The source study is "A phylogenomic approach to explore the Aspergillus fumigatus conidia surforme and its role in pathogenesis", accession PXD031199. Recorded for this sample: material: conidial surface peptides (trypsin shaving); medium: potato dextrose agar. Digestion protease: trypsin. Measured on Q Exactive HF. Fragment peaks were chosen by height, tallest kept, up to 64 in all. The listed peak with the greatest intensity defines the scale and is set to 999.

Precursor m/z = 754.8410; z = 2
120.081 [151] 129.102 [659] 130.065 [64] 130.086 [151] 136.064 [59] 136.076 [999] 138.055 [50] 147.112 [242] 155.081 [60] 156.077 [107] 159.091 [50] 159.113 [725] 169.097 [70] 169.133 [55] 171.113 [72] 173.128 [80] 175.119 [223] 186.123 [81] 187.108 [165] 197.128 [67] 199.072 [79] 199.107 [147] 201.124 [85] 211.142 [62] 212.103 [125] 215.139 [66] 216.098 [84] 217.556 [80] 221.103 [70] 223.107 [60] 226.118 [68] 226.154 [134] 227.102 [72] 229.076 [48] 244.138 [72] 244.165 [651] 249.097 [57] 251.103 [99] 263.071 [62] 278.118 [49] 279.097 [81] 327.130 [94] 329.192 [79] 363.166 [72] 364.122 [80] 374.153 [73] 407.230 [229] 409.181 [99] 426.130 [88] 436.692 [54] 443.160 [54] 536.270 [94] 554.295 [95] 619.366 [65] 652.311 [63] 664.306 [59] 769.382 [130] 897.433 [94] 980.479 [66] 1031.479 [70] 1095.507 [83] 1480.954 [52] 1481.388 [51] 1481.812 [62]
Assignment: SVYDM[+15.9949]QSQFYPK (0.99)
Modifications: oxidation on M5
Formula: C68H97N15O22S
Matched intensity: 62%
Protein: Glutaminase GtaA (NFIA_070220, A1D807)
Annotation:
m/z 136.076: immonium Y
m/z 159.113: a2+
m/z 129.102: y1-H2O+
m/z 244.165: y2+
m/z 147.112: y1+
m/z 407.230: y3+
m/z 187.108: b2+
m/z 120.081: immonium F
m/z 130.086: y1-NH3+
m/z 226.154: y2-H2O+
m/z 769.382: y6+
m/z 251.103: internal YD-CO
m/z 554.295: y4+
m/z 897.433: y7+
m/z 426.130: internal YDM[+15.9949]
m/z 216.098: internal QS
m/z 1095.507: y9-CH4SO+
m/z 279.097: internal YD
m/z 363.166: internal SQF
m/z 169.097: b2-H2O+
m/z 980.479: y8-CH4SO+
m/z 263.071: internal DM[+15.9949]